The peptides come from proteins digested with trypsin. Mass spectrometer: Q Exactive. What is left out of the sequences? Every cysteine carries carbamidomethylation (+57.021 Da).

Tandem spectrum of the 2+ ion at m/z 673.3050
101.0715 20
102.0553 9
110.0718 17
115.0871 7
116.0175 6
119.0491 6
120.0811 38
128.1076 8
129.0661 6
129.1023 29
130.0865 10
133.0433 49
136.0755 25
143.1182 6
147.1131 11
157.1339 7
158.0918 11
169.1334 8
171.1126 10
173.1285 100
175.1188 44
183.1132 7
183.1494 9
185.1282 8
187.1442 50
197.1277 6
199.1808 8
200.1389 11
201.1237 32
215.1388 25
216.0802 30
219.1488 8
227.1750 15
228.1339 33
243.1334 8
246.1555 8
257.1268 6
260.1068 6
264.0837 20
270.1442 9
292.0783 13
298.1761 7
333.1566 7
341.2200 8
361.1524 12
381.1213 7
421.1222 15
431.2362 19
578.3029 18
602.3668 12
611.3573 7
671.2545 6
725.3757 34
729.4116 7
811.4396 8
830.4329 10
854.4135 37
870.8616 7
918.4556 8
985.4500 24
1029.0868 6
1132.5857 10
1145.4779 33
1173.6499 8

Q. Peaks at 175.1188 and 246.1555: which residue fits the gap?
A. The interval measures 71.0367 and matches alanine (A), residue mass 71.0371.

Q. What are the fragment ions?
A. 173.1285: a_2+, 133.0433: imm C(cam), 175.1188: y_1+, 120.0811: imm F, 854.4135: y_7+, 725.3757: y_6+, 1145.4779: y_9+, 201.1237: b_2+, 985.4500: y_8+, 101.0715: imm Q, 264.0837: int CM-CO, 431.2362: y_4+, 578.3029: y_5+, 421.1222: int CME, 292.0783: int CM, 361.1524: b_3+, 158.0918: y_1-NH3+, 102.0553: imm E, 246.1555: y_2+, 333.1566: a_3+, 183.1132: b_2-H2O+, 260.1068: int VC

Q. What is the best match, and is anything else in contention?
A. TVCMEFFGQAR [high, 99%]

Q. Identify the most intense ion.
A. m/z 173.1285, ion a_2+, the first 2 residues (TV), charge 1+, minus CO.